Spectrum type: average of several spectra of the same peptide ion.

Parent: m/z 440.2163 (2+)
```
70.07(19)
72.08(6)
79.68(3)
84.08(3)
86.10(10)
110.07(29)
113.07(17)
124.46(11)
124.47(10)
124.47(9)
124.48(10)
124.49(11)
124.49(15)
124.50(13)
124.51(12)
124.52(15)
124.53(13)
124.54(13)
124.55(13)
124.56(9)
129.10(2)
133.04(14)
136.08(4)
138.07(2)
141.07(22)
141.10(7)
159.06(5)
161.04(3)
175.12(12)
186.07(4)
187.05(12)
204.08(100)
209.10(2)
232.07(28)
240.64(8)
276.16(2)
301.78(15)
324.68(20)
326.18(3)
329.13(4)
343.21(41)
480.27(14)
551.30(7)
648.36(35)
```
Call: C(cam)APAHPAR (0.99)
Mods: carbamidomethylation on C1; Molecular formula: C36H58N14O10S; Explained intensity: 56%; Bonds covered: 5 of 7; Stretches of unproven order: C1-A2, P6-A7
Peaks accounted for:
```
70.07(19) (P immonium)
72.08(6) (?)
79.68(3) (?)
84.08(3) (?)
86.10(10) (?)
110.07(29) (H immonium)
113.07(17) (?)
124.46(11) (?)
124.47(10) (?)
124.47(9) (?)
124.48(10) (?)
124.49(11) (?)
124.49(15) (?)
124.50(13) (?)
124.51(12) (?)
124.52(15) (?)
124.53(13) (?)
124.54(13) (?)
124.55(13) (?)
124.56(9) (?)
129.10(2) (?)
133.04(14) (a1)
136.08(4) (?)
138.07(2) (?)
141.07(22) (?)
141.10(7) (?)
159.06(5) (?)
161.04(3) (?)
175.12(12) (y1)
186.07(4) (?)
187.05(12) (?)
204.08(100) (a2)
209.10(2) (int. AH)
232.07(28) (b2)
240.64(8) (y4^2)
276.16(2) (y5^2)
301.78(15) (?)
324.68(20) (y6^2)
326.18(3) (y3-NH3)
329.13(4) (b3)
343.21(41) (y3)
480.27(14) (y4)
551.30(7) (y5)
648.36(35) (y6)
```

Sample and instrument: The sample under study is from Escherichia coli. Fragmentation used: HCD.